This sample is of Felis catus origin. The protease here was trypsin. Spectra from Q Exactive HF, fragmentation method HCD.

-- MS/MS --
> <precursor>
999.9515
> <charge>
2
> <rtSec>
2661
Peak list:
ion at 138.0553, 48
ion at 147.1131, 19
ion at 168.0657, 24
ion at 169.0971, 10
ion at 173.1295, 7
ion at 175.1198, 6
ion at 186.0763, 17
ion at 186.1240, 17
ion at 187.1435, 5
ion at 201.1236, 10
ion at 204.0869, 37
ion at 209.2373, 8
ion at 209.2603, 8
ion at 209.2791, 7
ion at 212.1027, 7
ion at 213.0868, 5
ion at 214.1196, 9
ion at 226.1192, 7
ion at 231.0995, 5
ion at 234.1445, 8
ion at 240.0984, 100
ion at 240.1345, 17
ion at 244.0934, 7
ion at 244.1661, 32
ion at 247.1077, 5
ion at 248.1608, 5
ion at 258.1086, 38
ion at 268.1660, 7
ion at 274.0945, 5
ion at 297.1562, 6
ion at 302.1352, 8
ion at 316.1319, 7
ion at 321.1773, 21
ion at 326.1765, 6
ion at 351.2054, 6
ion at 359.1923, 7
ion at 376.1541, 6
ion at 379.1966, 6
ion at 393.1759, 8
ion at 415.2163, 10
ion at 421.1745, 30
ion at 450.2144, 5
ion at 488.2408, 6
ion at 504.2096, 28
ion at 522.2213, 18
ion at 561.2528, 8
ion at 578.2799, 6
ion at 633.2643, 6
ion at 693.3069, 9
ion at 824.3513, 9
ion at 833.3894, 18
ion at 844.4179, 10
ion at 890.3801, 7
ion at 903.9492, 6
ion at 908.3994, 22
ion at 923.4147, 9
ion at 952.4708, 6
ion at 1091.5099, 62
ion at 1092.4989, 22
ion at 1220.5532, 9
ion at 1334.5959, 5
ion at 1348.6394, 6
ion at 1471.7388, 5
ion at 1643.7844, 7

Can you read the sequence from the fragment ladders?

The precursor m/z of 999.9515 at charge 2+ translates to a neutral mass of 1997.888 Da.

y ions, from the C-terminus, starting at water plus a proton (19.018):
y1 147.1131: +128.0953 = K
y2 234.1445: +87.0314 = S
y3 321.1773: +87.0328 = S
y4 450.2144: +129.0371 = E
y5 578.2799: +128.0655 = Q
y6 693.3069: +115.0270 = D
y7 824.3513: +131.0444 = M
y8 923.4147: +99.0634 = V
y10 1091.5099: +168.0952 = a gap, perhaps A + P
y11 1220.5532: +129.0433 = E
y12 1348.6394: +128.0862 = K
The gap from the last y ion to the whole peptide (MH+) is 650.26, which corresponds to unidentified residues

b ladder, starting at 1.007 for a proton, read from the N-terminus:
b2 258.1086: +257.1013 = a gap, perhaps A + W, or C(+57.02) + P, or E + Q
b3 421.1745: +163.0659 = Y
b4 522.2213: +101.0468 = T
b? 908.3994: +386.1781 = unidentified residues

From b 522.2213, y 1348.6394 and the neutral mass: 129.04 = E

These steps get as far as [gap 257.1013]YTEKE[gap 168.0952]VMDQESSK, leaving the gaps open.

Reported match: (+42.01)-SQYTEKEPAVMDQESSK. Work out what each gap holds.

Gap 257.1013 -> (+42.01)-SQ (257.101)
Gap 168.0952 -> PA (168.090)
The peptide's calculated mass is 1997.889 Da.

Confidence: 99%
Peak annotations: 147.1131 (y1 +K), 234.1445 (y2 +S), 321.1773 (y3 +S), 450.2144 (y4 +E), 578.2799 (y5 +Q), 693.3069 (y6 +D), 824.3513 (y7 +M), 923.4147 (y8 +V), 1091.5099 (y10 +PA), 1220.5532 (y11 +E), 1348.6394 (y12 +K), 258.1086 (b2 +(+42.01)-SQ), 421.1745 (b3 +Y), 522.2213 (b4 +T), 908.3994 (b7 +EKE), 561.2528 (y5-NH3), 240.0984 (b2-H2O), 504.2096 (b4-H2O), 890.3801 (b7-H2O), 393.1759 (a3), 169.0971 (PA internal), 213.0868 (TE-H2O internal), 231.0995 (TE internal), 244.0934 (DQ internal), 268.1660 (PAV internal), 359.1923 (TEK internal)